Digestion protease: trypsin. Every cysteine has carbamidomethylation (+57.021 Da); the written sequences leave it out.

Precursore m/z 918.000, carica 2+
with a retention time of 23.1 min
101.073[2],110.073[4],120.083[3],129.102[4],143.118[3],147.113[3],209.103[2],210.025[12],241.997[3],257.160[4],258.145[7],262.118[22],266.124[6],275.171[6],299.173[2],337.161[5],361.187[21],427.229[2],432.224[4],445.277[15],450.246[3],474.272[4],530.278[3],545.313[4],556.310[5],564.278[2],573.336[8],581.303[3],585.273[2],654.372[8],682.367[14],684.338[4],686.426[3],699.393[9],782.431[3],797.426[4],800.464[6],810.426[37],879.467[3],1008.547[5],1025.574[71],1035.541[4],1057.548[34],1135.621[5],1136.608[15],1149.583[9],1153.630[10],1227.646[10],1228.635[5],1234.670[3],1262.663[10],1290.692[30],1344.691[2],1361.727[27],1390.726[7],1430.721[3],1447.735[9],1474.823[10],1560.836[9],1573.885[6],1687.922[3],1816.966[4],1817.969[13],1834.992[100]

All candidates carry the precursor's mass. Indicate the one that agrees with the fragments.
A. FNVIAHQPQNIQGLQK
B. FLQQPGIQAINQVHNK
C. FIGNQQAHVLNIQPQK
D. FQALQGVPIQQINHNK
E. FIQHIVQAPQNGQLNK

A, namely FNVIAHQPQNIQGLQK.

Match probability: 0.99
Ions assigned: 110.073 = imm. H, 120.083 = imm. F, 129.102 = y1-18, 147.113 = y1, 209.103 = int. AH, 257.160 = y2-18, 258.145 = y2-17, 262.118 = b2, 266.124 = int. HQ, 275.171 = y2, 299.173 = int. IQG, 337.161 = int. AHQ, 361.187 = b3, 427.229 = int. QGLQ, 445.277 = y4, 450.246 = int. IAHQ, 474.272 = b4, 545.313 = b5, 556.310 = y5-17, 573.336 = y5, 581.303 = int. PQNIQ, 654.372 = a6, 682.367 = b6, 686.426 = y6, 782.431 = a7, 800.464 = y7, 810.426 = b7, 1008.547 = y9-17, 1025.574 = y9, 1035.541 = b9, 1136.608 = y10-17, 1149.583 = b10, 1153.630 = y10, 1234.670 = a11, 1262.663 = b11, 1290.692 = y11, 1344.691 = y12-17, 1361.727 = y12, 1390.726 = b12, 1430.721 = b13-17, 1447.735 = b13, 1474.823 = y13, 1560.836 = b14, 1573.885 = y14, 1687.922 = y15, 1834.992 = precursor